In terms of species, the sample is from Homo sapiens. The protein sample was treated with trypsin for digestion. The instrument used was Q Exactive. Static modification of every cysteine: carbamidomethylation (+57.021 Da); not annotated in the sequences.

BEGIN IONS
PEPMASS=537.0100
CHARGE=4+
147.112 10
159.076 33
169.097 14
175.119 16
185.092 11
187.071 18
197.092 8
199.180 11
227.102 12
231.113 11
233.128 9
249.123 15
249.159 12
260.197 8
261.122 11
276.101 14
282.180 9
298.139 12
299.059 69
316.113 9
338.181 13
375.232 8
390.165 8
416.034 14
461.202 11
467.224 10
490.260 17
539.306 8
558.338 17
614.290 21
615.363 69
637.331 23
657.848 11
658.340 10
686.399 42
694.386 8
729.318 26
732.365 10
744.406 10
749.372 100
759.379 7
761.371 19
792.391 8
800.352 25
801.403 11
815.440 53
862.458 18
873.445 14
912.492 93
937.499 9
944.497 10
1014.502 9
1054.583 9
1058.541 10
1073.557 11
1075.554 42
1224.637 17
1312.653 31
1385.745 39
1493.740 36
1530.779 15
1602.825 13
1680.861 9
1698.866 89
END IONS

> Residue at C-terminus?
Lysine, written K.

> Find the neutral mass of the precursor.
Computed: 2144.011 Da. Method: (m/z − 1.00728) × 4.

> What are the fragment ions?
y(15) at 1698.866, a(2) at 159.076, b(2) at 187.071, y(4) at 558.338, y(13) at 1530.779, y(7) at 873.445, y(14)^2 at 801.403, y(1) at 147.112, y(6) at 744.406, b(3) at 316.113, y(15)-H2O at 1680.861

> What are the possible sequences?
DAEMPATEKDLAEDAPWKK
How sure: 99%

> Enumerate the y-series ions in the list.
y1, y4, y6, y7, y13, y14 and y15.